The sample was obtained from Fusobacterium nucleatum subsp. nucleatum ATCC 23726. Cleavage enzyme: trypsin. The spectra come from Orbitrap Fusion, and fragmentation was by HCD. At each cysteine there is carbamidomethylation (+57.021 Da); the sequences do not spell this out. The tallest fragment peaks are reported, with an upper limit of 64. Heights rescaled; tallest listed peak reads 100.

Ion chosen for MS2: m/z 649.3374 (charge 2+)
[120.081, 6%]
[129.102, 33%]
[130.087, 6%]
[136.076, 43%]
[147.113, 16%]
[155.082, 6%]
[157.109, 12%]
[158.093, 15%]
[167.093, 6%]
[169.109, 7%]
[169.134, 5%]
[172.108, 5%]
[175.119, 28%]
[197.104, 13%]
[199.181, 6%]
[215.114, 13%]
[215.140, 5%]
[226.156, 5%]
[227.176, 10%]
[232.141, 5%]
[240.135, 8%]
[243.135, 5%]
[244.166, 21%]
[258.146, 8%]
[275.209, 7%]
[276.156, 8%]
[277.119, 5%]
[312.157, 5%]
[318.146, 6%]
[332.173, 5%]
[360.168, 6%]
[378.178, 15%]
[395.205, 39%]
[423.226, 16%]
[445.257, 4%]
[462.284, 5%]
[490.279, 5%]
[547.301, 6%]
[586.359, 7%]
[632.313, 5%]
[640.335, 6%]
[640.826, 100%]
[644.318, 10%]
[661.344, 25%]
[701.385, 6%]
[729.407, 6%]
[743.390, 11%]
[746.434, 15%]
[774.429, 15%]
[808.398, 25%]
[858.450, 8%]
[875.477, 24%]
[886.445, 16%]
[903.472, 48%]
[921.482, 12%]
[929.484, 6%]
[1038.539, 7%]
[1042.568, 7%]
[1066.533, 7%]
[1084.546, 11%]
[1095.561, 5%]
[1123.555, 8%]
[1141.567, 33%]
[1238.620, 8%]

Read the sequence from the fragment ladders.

The precursor m/z of 649.3374 at charge 2+ translates to a neutral mass of 1296.660 Da.

The y-ion series, read from the C-terminus, with a start of 19.018 (water plus a proton):
y1 175.119: +156.101 = R
y2 232.141: +57.022 = G
y3 395.205: +163.064 = Y
y? 808.398: +413.193 = an open gap
y? 921.482: +113.084 = L/I
y? 1084.546: +163.064 = Y
y? 1141.567: +57.021 = G
Subtract the last y ion from the whole peptide (MH+): 156.10 = R

We read the b series from the N-terminus, starting from a proton (1.007):
b? 490.279: +489.272 = an open gap
b? 547.301: +57.022 = G
b? 661.344: +114.043 = N
b? 774.429: +113.085 = L/I
b? 903.472: +129.043 = E
b? 1066.533: +163.061 = Y
b? 1123.555: +57.022 = G
From the final b ion to the full peptide (MH+, water subtracted): 156.10 = R

The match is the peptide RGYIGNLEYGR. Its calculated mass is 1296.657 Da. The masses do not tell L from I, so that choice is not read from the ladders.

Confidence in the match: very strong
Assigned peaks:
m/z 136.08: imm. Y
m/z 157.11: y1-H2O
m/z 158.09: y1-NH3
m/z 175.12: y1
m/z 197.10: b2-NH3
m/z 215.11: y2-NH3
m/z 215.14: LE-CO internal
m/z 232.14: y2
m/z 243.14: LE internal
m/z 360.17: b3-NH3
m/z 378.18: y3-NH3
m/z 395.21: y3
m/z 462.28: a4
m/z 490.28: b4
m/z 547.30: b5
m/z 640.34: precursor-H2O^2+
m/z 640.83: precursor-NH3^2+
m/z 644.32: b6-NH3
m/z 661.34: b6
m/z 746.43: a7
m/z 774.43: b7
m/z 808.40: y7
m/z 875.48: a8
m/z 886.45: b8-NH3
m/z 903.47: b8
m/z 921.48: y8
m/z 1038.54: a9
m/z 1066.53: b9
m/z 1084.55: y9
m/z 1095.56: a10
m/z 1123.56: b10
m/z 1141.57: y10